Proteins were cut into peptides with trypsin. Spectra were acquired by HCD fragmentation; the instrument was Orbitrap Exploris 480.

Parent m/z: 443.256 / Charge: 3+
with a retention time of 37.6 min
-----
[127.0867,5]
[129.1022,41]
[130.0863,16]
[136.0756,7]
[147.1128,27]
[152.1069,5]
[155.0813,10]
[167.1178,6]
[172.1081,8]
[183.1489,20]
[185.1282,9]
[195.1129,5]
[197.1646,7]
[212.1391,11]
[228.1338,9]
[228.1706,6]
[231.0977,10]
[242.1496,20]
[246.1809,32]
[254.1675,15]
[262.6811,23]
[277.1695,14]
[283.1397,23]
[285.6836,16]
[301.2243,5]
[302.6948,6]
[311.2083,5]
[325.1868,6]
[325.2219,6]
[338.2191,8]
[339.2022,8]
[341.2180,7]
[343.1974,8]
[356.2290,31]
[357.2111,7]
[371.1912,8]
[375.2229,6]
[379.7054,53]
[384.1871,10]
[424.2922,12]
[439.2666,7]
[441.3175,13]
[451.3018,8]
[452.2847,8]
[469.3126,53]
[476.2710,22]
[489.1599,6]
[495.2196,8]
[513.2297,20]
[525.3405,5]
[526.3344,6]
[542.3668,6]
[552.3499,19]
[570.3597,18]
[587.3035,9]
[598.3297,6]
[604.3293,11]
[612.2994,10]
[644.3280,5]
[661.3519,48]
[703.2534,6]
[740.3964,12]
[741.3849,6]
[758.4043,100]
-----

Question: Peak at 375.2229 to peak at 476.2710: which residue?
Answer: The gap comes to 101.0481. The residue that fits is threonine (T), residue mass 101.0477.

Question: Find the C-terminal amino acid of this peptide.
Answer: That is lysine (K).

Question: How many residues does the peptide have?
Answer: 12 residues long.

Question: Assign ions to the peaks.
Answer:
y1: 147.11
y2: 246.18
y3: 375.22
y4: 476.27
y5: 604.33
y6: 661.35
y7: 758.40
y7^2: 379.71
b2: 228.17
b3: 356.23
b4: 469.31
b5: 570.36
b5^2: 285.68
y1-18: 129.10
y1-17: 130.09
y3-18: 357.21
y5-17: 587.30
y6-17: 644.33
y7-18: 740.40
y7-17^2: 371.19
b3-18: 338.22
b3-17: 339.20
b4-18: 451.30
b4-17: 452.28
b5-18: 552.35
b5-17^2: 277.17
a4: 441.32
a5: 542.37
int PG-28: 127.09
int PG: 155.08
int VQ: 228.13
int TE: 231.10
int QL: 242.15
int PGQ: 283.14
int QLT-18: 325.19
int VQL: 341.22
int QLT: 343.20
int TPGQ: 384.19
int PGQTE: 513.23
int PGQTEV: 612.30

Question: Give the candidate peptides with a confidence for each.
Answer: KVQLTPGQTEVK
Probability correct: 99%
Next best: none close

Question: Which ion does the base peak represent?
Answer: The annotation at m/z 758.4043 is y7, which stands for the last 7 residues (PGQTEVK), charge 1+.

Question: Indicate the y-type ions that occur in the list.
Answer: y1, y2, y3, y4, y5, y6 and y7.

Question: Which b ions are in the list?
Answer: b2, b3, b4 and b5.